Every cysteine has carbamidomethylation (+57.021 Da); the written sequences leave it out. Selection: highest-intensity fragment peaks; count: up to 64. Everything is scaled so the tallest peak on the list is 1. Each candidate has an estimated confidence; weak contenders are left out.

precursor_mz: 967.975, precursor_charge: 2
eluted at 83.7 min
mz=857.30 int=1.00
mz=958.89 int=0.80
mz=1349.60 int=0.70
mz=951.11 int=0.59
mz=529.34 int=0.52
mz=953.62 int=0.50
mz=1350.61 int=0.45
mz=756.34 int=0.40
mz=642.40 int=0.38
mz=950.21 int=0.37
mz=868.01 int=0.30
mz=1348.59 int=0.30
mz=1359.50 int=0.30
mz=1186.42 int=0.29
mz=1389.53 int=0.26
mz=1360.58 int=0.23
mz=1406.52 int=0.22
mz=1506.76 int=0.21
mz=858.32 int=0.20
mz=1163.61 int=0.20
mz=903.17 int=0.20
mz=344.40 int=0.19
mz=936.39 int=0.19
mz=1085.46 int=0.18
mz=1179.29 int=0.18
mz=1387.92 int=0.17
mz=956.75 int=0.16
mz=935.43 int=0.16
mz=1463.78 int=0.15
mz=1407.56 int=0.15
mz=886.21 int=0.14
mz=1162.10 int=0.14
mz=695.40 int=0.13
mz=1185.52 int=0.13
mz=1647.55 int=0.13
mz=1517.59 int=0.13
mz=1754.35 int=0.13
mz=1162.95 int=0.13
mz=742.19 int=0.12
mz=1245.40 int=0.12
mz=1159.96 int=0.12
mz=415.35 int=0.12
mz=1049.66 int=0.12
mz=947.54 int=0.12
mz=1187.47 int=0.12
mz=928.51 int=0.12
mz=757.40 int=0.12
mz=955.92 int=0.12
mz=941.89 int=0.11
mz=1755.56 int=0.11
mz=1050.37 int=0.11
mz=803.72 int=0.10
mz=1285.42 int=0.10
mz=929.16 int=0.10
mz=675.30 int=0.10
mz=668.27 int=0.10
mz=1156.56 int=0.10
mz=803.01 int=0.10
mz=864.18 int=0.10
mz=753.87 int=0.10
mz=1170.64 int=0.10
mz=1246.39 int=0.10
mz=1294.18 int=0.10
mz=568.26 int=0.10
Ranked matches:
  SLDLFNCEVTNLNAYR[+6.0201] | high
Molecular formula: C77[13C]6H129N23O28S
Explained intensity: 43%
Protein match: Acidic leucine-rich nuclear phosphoprotein 32 family member A (Anp32a, O35381)
Organism: Mus musculus
Observed mass: 1933.935 Da
Peak identities:
ion	m/z
y7	857.30
p-H2O^2+	958.89
y4	529.34
y6	756.34
y5	642.40
y14^2+	868.01
y11	1359.50
b12-NH3	1389.53
y11 iso1	1360.58
b12	1406.52
y12	1506.76
y7 iso1	858.32
y9	1085.46
b10	1179.29
b12 iso1	1407.56
y10	1245.40
y3	415.35
y6 iso1	757.40
y12^2+	753.87
y10 iso1	1246.39

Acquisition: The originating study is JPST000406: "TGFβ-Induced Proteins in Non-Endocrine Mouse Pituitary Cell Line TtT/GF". The sample material stems from Mus musculus. The study asks which proteins are induced by TGFβ in the mouse pituitary cell line TtT/GF, which has folliculostellate and pericyte-like properties. SILAC was used: vehicle-treated cells in light medium were mixed with heavy-labelled cells treated with TGFβ or with the TGFβ receptor I inhibitor SB431542, in three experiments, with fractionated samples measured twice. Sample conditions: strain: TtT/GF; material: cultured cells; silac mix: vehicle (light) and TGFβ (heavy); fraction: fraction 3. Cleaved with trypsin. MS used: LTQ Orbitrap. MS2 resolution: low (0.5 m/z tolerance).